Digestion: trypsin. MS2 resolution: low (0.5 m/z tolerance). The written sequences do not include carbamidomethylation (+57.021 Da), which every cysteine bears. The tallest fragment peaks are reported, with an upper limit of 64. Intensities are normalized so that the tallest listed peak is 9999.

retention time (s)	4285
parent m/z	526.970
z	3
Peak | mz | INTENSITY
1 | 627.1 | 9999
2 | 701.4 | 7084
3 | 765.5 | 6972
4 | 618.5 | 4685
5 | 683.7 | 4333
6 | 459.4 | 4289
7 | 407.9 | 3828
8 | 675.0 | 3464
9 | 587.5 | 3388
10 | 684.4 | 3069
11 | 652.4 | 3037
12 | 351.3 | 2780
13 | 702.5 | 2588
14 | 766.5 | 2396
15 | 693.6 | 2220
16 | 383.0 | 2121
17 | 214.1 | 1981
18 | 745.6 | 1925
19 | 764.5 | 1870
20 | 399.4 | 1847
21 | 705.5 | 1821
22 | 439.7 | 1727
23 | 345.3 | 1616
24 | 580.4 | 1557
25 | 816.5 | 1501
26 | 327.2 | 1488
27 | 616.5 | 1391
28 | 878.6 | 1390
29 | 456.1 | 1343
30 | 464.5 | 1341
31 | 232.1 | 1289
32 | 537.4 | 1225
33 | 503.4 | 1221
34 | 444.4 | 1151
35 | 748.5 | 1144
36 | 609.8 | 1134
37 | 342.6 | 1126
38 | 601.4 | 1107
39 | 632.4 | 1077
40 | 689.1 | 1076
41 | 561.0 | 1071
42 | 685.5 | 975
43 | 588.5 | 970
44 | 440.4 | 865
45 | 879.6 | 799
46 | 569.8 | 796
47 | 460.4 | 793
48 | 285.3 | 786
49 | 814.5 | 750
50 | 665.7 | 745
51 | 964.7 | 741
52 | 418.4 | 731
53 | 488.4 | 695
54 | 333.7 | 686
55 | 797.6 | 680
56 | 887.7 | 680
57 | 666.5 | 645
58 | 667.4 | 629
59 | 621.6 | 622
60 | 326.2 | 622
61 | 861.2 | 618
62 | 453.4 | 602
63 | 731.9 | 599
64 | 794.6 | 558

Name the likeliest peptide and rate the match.
1) VNLPIDLLNQNLGR | 99%

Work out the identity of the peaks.
y11(2+) 627.1 | y6 701.4 | b7 765.5 | y12(2+) 683.7 | y4 459.4 | y7(2+) 407.9 | y5 587.5 | y6-17 684.4 | b6 652.4 | y6(2+) 351.3 | y6+i 702.5 | b7+i 766.5 | b2 214.1 | b8(2+) 439.7 | y3 345.3 | b3 327.2 | b8 878.6 | y8(2+) 464.5 | y2 232.1 | b5 537.4 | b7-17 748.5 | b10(2+) 561.0 | y6-17+i 685.5 | y5+i 588.5 | b8+i 879.6 | y4+i 460.4 | y7 814.5 | y7-17 797.6

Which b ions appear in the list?
b2, b3, b5, b6, b7, b8 and b10.

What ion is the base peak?
Assignment for m/z 627.1: y11(2+), i.e. the last 11 residues (PIDLLNQNLGR), charge 2+.

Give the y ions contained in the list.
y2, y3, y4, y5, y6, y7, y8, y11 and y12.

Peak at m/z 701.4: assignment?
The signal at m/z 701.4 is annotated y6: the last 6 residues (NQNLGR), charge 1+.